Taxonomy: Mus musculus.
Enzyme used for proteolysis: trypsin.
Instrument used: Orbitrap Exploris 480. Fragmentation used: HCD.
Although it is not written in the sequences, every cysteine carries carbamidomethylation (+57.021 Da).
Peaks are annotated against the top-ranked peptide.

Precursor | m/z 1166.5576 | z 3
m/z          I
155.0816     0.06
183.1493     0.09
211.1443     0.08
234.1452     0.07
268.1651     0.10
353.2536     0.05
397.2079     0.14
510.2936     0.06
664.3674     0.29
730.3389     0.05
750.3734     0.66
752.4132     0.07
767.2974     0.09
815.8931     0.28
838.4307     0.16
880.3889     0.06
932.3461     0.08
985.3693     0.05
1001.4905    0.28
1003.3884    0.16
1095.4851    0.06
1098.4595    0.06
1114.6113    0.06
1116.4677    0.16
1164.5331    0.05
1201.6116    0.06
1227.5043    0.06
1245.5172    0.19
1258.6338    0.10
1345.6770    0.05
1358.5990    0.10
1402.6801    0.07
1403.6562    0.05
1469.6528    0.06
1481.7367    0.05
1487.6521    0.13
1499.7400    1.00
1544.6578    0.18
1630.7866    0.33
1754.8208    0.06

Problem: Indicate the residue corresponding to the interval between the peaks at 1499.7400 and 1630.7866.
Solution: For a gap of 131.0466, the match is methionine (M), with residue mass 131.0405.

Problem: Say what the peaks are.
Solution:
y2: 234.1452
y3: 397.2079
y4: 510.2936
y6: 664.3674
y8: 838.4307
y9: 1001.4905
y11: 1201.6116
y12: 1258.6338
y13: 1345.6770
y14: 1402.6801
y15: 1499.7400
y15++: 750.3734
y16: 1630.7866
y16++: 815.8931
b8: 932.3461
b9: 1003.3884
b10: 1116.4677
b11: 1245.5172
b12: 1358.5990
b13: 1487.6521
b14: 1544.6578
b16: 1754.8208
y15-H2O: 1481.7367
b9-H2O: 985.3693
b10-H2O: 1098.4595
b11-H2O: 1227.5043
int GP: 155.0816
int PL-CO: 183.1493
int PL: 211.1443
int GPL: 268.1651

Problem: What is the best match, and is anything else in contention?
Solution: LDDQSEDEALELEGPLIMPGSGSIYSSPGLYSK - 0.99

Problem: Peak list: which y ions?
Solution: y2, y3, y4, y6, y8, y9, y11, y12, y13, y14, y15 and y16.

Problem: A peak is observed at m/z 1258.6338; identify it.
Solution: The annotation at m/z 1258.6338 is y12, which stands for the last 12 residues (GSIYSSPGLYSK), charge 1+.